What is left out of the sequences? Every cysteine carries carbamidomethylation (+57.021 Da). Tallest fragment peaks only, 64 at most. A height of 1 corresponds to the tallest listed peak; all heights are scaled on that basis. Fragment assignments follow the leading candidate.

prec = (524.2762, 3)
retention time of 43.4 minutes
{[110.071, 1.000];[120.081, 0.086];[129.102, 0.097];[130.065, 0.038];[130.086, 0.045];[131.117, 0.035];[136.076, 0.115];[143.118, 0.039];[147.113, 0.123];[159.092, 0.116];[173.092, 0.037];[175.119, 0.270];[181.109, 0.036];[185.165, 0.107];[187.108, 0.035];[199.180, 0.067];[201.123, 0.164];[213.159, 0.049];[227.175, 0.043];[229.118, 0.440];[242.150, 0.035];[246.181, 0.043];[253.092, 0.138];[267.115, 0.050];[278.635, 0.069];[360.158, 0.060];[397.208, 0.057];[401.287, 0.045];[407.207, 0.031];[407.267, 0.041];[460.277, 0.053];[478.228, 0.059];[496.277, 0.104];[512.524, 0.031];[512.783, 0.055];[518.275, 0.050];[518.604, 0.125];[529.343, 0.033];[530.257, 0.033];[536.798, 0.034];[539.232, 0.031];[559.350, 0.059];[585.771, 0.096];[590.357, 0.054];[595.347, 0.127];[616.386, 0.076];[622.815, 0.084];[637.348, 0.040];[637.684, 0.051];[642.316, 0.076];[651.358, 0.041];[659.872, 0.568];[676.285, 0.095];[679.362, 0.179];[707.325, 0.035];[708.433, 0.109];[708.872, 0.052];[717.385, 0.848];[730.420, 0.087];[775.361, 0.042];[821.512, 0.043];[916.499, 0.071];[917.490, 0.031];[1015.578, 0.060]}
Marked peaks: 175.119 (y1); 401.287 (y3); 529.343 (y4); 730.420 (y6); 916.499 (y7); 1015.578 (y8); 659.872 (y10++); 717.385 (y11++); 253.092 (b2); 278.635 (b4++); 478.228 (b7++); 585.771 (b9++); 642.316 (b10++); 651.358 (y10-NH3++); 708.872 (y11-NH3++); 539.232 (b4-NH3); 518.275 (parent-H2O+++); 518.604 (parent-NH3+++); 199.180 (internal LI-CO); 227.175 (internal LI); 242.150 (internal QL); 110.071 (immonium H); 120.081 (immonium F); 159.092 (immonium W)
Sequence: HDFRVWNSQLIR (prob. 0.99)
Mods: none
Precursor mass error: -6.2 ppm
Intensity explained: 58%
Bonds covered: 10 of 11

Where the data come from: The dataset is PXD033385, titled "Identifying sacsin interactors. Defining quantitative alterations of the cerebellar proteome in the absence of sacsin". Species listed for the study: Homo sapiens and Mus musculus. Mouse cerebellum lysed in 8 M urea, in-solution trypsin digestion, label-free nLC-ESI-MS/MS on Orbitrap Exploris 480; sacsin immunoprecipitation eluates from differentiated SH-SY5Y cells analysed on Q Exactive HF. Sample conditions: strain: C57BL/6; material: cerebellum; genotype: wild type; extract: whole tissue lysate (8 M urea); method: Orbitrap Exploris 480. The protease here was trypsin. Precursor fragmentation: HCD.